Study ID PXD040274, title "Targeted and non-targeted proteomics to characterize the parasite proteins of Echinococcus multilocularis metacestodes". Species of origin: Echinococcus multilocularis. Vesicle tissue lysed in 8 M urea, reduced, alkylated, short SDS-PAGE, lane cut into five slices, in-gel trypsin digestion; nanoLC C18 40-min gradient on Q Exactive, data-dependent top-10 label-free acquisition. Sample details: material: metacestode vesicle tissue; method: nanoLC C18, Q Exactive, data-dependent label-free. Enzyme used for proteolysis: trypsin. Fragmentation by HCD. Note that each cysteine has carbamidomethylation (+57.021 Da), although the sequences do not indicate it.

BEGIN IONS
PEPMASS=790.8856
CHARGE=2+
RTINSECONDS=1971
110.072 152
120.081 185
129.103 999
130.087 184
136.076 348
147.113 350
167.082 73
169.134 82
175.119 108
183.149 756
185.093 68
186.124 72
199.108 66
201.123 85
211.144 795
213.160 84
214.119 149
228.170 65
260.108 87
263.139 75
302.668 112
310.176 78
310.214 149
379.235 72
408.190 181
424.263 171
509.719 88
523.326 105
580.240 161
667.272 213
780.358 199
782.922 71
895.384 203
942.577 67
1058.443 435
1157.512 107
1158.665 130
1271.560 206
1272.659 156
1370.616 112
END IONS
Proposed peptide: PLVNVYDLSGDCTK
Estimated probability: 0.99
Mods: only the fixed ones
Chemical formula: C68H109N17O24S
Error: +0.9 ppm
Matched intensity: 77%
Backbone bonds with an ion: 10 of 13
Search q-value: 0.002
Protein: Ribosomal protein l4 (EmuJ_000860300, A0A068YFM2)
Protein positions: 87-100
Neutral mass: 1579.757 Da
Order taken from the database: P1-L2, G10-D11, C12-T13
Explained peaks: 129.103 y1-H2O, 130.087 y1-NH3, 136.076 imm. Y, 147.113 y1, 183.149 a2, 186.124 internal VN-CO, 201.123 internal LS, 211.144 b2, 213.160 internal LV, 214.119 internal VN, 263.139 internal VY, 310.214 b3, 408.190 y3, 523.326 b5, 580.240 y5, 667.272 y6, 780.358 y7, 895.384 y8, 1058.443 y9, 1157.512 y10, 1271.560 y11, 1370.616 y12